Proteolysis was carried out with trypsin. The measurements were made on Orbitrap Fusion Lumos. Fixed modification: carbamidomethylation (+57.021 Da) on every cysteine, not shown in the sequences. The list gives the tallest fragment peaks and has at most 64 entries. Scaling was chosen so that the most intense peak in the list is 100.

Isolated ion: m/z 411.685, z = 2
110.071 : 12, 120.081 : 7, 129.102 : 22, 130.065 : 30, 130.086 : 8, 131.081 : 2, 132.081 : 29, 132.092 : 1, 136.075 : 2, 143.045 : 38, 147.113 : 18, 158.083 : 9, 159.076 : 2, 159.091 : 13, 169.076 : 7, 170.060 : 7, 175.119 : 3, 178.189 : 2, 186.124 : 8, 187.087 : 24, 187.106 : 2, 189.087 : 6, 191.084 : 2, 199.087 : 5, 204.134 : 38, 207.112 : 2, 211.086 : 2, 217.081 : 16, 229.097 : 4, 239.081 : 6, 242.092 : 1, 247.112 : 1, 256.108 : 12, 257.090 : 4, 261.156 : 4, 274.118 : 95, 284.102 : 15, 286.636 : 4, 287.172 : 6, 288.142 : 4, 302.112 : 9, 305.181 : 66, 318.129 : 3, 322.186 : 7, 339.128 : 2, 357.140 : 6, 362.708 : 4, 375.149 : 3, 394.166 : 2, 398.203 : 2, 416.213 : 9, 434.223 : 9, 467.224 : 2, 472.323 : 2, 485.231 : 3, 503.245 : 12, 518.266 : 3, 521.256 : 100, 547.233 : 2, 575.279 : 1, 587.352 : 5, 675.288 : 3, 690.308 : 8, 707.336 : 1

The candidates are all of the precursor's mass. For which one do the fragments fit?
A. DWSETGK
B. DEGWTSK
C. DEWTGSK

A
b and y ion matches: 7 for A, 2 for B and 2 for C.

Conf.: 0.99
Ion assignments:
129.102 y1-H2O
130.086 y1-NH3
131.081 internal TG-CO
147.113 y1
159.076 internal TG
159.091 imm. W
186.124 y2-H2O
187.106 y2-NH3
189.087 internal SE-CO
204.134 y2
217.081 internal SE
274.118 a2
284.102 b2-H2O
287.172 y3-H2O
302.112 b2
305.181 y3
318.129 internal SET
375.149 internal SETG
416.213 y4-H2O
434.223 y4
503.245 y5-H2O
521.256 y5
690.308 y6-NH3
707.336 y6